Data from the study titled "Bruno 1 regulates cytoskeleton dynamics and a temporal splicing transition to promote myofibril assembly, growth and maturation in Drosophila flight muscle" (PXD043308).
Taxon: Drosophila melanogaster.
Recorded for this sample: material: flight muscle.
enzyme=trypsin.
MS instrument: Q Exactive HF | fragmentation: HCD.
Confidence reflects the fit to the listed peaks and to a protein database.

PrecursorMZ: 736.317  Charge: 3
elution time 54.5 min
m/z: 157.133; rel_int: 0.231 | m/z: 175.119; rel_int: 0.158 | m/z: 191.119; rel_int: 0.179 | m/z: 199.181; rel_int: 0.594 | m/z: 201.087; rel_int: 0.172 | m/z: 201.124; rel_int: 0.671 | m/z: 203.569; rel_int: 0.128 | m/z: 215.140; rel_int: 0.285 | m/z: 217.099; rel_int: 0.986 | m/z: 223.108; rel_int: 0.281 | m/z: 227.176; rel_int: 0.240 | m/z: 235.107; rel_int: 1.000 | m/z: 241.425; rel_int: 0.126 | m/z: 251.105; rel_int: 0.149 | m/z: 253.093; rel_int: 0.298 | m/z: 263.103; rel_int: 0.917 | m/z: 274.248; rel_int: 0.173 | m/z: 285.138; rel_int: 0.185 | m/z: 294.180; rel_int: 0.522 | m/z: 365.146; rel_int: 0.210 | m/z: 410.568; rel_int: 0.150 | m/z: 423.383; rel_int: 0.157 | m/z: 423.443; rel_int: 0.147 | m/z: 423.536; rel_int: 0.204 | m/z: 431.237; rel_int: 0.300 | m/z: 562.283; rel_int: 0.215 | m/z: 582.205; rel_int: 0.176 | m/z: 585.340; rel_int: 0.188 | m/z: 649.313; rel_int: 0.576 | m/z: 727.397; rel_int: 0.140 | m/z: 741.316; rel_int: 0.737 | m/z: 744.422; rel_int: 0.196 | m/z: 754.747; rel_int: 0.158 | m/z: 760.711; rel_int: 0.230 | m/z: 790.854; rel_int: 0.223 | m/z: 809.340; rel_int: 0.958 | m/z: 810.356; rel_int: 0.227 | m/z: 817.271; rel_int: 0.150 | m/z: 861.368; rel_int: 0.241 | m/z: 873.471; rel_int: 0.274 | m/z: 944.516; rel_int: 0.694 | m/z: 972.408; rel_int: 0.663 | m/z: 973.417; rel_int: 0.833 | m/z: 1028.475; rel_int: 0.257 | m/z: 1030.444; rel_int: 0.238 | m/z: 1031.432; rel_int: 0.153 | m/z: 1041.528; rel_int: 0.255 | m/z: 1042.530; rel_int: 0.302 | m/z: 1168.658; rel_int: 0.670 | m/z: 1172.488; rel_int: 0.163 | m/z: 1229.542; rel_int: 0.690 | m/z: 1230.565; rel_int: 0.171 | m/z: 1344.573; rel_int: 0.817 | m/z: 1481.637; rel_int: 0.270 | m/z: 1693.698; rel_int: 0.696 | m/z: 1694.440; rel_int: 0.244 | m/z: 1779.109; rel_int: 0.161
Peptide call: FDSYNVHDGSLYC[Carbamidomethyl]SMHFK (prob. 0.99)
Calculated mass: 2205.9248 Da
Intensity explained: 41%
Bond coverage: 12 of 17
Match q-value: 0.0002
Neutral mass: 2205.929 Da
Residues the ladder does not order: S3-N5, G9-L11, F17-K18
Assignments:
235.107 → a2
263.103 → b2
294.180 → y2
365.146 → internal SYN
431.237 → y3
562.283 → y4
649.313 → y5
741.316 → y12^2
790.854 → y13^2
809.340 → y6
972.408 → y7
1030.444 → y17^2
1229.542 → y10
1344.573 → y11
1481.637 → y12